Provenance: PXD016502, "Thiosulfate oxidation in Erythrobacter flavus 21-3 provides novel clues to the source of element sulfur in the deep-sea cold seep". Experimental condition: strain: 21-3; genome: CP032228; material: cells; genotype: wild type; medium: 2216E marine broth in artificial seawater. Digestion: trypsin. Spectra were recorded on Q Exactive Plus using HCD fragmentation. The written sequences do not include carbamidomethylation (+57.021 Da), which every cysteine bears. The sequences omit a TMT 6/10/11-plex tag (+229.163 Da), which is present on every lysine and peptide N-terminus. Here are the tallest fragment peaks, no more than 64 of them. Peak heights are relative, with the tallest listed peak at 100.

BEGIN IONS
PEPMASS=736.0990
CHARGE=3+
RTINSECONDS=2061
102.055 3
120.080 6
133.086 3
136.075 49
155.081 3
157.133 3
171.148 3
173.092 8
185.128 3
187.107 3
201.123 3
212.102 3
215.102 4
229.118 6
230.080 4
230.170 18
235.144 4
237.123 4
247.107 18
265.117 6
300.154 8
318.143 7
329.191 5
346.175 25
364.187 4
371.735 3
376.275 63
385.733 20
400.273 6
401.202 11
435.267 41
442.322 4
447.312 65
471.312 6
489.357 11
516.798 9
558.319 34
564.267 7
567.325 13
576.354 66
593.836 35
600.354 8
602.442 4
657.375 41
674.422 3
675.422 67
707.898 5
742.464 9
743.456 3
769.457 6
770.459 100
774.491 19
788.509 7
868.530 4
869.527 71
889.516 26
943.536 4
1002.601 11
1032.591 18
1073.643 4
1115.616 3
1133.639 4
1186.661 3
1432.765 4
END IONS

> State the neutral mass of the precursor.
In daltons, 2205.275, from (m/z − 1.00728) × 3.

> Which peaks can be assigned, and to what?
Imm-E 102.055
Imm-Y 136.075
int TA-H2O 155.081
int AL-CO 157.133
int TA 173.092
int AL 185.128
int DV-CO 187.107
int LD-CO 201.123
int DV 215.102
int LD 229.118
cleaved tag 230.170
int YT-CO 237.123
int YT-H2O 247.107
int YT 265.117
int VAE 300.154
int VYT-H2O 346.175
int VYT 364.187
y1 376.275
b2 400.273
int TALD 401.202
y2 447.312
b3 471.312
y3 576.354
b4 600.354
b5 657.375
y4 675.422
a6 742.464
b6 770.459
y5 774.491
b7 869.527
y6 889.516
y7 1002.601
b8 1032.591
y8 1073.643
b9 1133.639
b10-H2O 1186.661

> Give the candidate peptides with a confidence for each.
AVAEGIVYTALDVVEAK
Confidence in the match: high, 90%
Alternatives: none

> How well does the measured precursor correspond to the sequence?
By calculation the m/z is 736.0960, which means an error of +4.0 ppm.

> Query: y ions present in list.
y1, y2, y3, y4, y5, y6, y7 and y8.